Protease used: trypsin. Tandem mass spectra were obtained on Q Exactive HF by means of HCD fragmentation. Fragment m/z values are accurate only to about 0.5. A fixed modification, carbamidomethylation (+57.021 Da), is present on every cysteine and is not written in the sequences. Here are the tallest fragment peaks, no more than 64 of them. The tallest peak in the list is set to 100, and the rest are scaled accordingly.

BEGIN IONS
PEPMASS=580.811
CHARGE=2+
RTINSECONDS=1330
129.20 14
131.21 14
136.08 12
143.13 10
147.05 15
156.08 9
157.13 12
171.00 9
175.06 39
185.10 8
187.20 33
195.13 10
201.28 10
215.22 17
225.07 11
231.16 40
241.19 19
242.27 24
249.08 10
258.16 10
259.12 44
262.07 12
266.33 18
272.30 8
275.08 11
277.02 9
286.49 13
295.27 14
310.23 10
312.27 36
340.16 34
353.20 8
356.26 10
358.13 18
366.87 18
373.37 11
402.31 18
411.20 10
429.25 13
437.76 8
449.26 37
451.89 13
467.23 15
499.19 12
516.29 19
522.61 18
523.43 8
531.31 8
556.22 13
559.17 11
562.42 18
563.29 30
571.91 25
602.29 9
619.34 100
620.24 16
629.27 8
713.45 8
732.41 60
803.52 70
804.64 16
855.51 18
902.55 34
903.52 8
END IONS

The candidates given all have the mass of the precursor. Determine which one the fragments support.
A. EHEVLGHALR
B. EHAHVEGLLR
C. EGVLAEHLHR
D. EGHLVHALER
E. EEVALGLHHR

The answer is E. Looking at matched b and y ions, we get 3 for A, 2 for B, 7 for C, 4 for D and 16 for E.

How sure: high
Peaks accounted for: {"157.13": "y(1)-H2O", "175.06": "y(1)", "231.16": "a(2)", "241.19": "b(2)-H2O", "259.12": "b(2)", "310.23": "y(5)^2", "312.27": "y(2)", "340.16": "b(3)-H2O", "358.13": "b(3)", "366.87": "y(6)^2", "402.31": "y(7)^2", "411.20": "b(4)-H2O", "429.25": "b(4)", "449.26": "y(3)", "451.89": "y(8)^2", "516.29": "y(9)^2", "562.42": "y(4)", "571.91": "parent-H2O^2", "602.29": "y(5)-NH3", "619.34": "y(5)", "620.24": "y(5) 13C", "732.41": "y(6)", "803.52": "y(7)", "804.64": "y(7) 13C", "902.55": "y(8)", "903.52": "y(8) 13C"}